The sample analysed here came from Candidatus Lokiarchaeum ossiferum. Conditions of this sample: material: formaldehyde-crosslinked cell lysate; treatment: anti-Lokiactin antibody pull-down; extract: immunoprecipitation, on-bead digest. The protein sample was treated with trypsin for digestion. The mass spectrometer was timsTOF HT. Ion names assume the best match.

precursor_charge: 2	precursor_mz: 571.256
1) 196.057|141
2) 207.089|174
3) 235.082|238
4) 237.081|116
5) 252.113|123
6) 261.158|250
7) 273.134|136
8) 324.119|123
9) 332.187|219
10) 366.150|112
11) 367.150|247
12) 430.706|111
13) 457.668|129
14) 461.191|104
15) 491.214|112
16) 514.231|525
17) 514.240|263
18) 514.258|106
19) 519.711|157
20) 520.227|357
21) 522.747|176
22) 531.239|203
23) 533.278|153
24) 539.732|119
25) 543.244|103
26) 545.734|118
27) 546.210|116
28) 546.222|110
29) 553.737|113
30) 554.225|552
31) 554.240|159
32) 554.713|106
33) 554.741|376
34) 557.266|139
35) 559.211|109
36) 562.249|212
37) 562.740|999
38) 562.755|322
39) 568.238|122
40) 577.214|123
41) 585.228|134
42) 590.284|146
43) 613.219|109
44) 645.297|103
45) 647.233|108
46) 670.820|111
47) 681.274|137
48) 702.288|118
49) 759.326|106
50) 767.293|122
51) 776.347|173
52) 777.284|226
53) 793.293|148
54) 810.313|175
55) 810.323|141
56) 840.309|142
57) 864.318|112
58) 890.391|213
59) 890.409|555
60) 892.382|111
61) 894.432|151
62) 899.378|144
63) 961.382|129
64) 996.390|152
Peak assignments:
235.082	b2-NH3
252.113	b2
261.158	y2
332.187	y3
366.150	b3
514.231	y8++
559.211	internal NWEE
562.249	prec-H2O++
562.740	prec-NH3++
590.284	y5
681.274	b5
759.326	y6-NH3
776.347	y6
793.293	b6-NH3
810.313	b6
864.318	b7-NH3
890.409	y7
Possible identities: {"NHNWEEANK": "99%"}
Elemental formula: C48H68N16O17 | Calculated monoisotopic mass: 1140.4948 Da | Bond coverage: 7 of 8 | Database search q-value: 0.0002 | From protein: Tetratricopeptide repeat protein (NEF87_002794, A0ABY6HSM3) | Protein positions: 133-141 | Stretches of unproven order: N8-K9